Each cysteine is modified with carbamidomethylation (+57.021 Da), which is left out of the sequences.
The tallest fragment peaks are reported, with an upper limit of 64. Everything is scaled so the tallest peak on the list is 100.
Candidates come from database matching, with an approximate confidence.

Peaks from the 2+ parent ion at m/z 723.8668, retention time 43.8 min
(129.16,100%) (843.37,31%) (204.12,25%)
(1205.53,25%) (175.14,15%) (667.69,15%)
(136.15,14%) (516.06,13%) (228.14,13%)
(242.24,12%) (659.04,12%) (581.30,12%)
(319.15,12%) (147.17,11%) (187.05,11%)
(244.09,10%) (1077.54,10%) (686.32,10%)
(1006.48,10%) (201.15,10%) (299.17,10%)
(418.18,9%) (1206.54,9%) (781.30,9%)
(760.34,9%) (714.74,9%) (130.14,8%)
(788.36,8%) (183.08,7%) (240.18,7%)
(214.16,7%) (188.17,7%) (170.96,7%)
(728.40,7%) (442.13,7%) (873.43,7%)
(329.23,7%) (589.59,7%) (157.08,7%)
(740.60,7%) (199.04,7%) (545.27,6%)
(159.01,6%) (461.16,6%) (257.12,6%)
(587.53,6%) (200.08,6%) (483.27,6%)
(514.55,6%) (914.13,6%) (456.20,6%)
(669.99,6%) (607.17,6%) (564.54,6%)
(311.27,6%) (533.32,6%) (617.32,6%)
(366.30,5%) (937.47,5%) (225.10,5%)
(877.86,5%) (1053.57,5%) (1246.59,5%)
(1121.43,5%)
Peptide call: LKGAGFYEYVDGK (confident, 99%)
Cleavages seen: 9 of 12
Source protein: 3-hydroxyacyl-CoA dehydrogenase (MSMEG_5720, A0R465)
Position in protein: 599-611
Precursor neutral mass: 1445.719 Da
Stretches of unproven order: L1-K2, G5-F6, Y7-E8
Annotated peaks:
- y1, 147.17
- y2, 204.12
- y3, 319.15
- y4, 418.18
- y5, 581.30
- y7, 873.43
- y9, 1077.54
- y11, 1205.53
- b2, 242.24
- b3, 299.17
- y1-H2O, 129.16
- y2-NH3, 187.05
- b2-NH3, 225.10
- a2, 214.16
- precursor-H2O++, 714.74
- imm Y, 136.15
- y11 iso1, 1206.54

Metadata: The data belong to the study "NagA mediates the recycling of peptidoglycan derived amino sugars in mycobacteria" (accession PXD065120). The sample was taken from Mycolicibacterium smegmatis. Cells grown in 7H9 to OD600 0.8, lysed by lysozyme, bead-beating and sonication; proteins run briefly on SDS-PAGE, in-gel trypsin digestion; nanoLC on Orbitrap Fusion, HCD, label-free. Experimental condition: material: whole cells; medium: Middlebrook 7H9; time: mid-exponential phase (OD600 0.8); genotype: wild type. Enzyme used for proteolysis: trypsin. Which instrument? Orbitrap Fusion. Fragment masses are of low resolution, good to about 0.5 m/z.